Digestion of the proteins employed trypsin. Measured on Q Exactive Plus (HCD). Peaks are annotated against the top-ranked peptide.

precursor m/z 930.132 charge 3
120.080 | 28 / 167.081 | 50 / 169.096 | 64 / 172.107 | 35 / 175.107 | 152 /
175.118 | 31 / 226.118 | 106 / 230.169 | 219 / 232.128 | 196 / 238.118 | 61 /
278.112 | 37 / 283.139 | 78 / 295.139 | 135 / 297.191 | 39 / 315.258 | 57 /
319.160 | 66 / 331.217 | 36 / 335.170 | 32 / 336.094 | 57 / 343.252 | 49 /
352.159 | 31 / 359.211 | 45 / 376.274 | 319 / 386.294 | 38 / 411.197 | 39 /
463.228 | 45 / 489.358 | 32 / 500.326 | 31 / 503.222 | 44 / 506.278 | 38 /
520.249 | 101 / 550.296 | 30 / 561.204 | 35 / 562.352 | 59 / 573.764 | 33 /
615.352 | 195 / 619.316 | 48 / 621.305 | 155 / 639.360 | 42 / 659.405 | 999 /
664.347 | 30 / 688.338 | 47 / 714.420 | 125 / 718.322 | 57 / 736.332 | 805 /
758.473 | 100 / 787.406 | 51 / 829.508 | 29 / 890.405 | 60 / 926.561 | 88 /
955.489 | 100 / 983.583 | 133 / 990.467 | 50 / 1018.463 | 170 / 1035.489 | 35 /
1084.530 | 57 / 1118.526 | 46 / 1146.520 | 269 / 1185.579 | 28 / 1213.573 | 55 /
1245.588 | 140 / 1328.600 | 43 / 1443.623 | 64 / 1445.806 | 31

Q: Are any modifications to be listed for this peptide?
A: Yes. What should be reported: a TMT 6/10/11-plex tag on the N-terminus, phosphorylation on S12 and a TMT 6/10/11-plex tag on K21.

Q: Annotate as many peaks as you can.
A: F immonium (120.080); int PA (169.096); int PQ (226.118); tag ion (230.169); int PGQ (283.139); a1+ (331.217); int PAS(ph) (336.094); b1+ (359.211); y1+ (376.274); int PGQQ (411.197); b2+ (506.278); int PQGPAV (550.296); int PAS(ph)PQ (561.204); y2+ (562.352); b3+ (621.305); y10-H3PO4++ (639.360); y3+ (659.405); b4-H2O+ (718.322); b4+ (736.332); y4+ (758.473); y5+ (829.508); b6+ (890.405); y6+ (926.561); y7+ (983.583); a7+ (990.467); b7+ (1018.463); y18++ (1084.530); a8+ (1118.526); b8+ (1146.520); b9+ (1245.588); y12-H3PO4+ (1445.806)

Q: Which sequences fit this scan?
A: (tmt)-EFDDPGQQVPAS(ph)PQGPAVPWK(tmt) (99%)

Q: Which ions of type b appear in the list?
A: b1, b2, b3, b4, b6, b7, b8 and b9.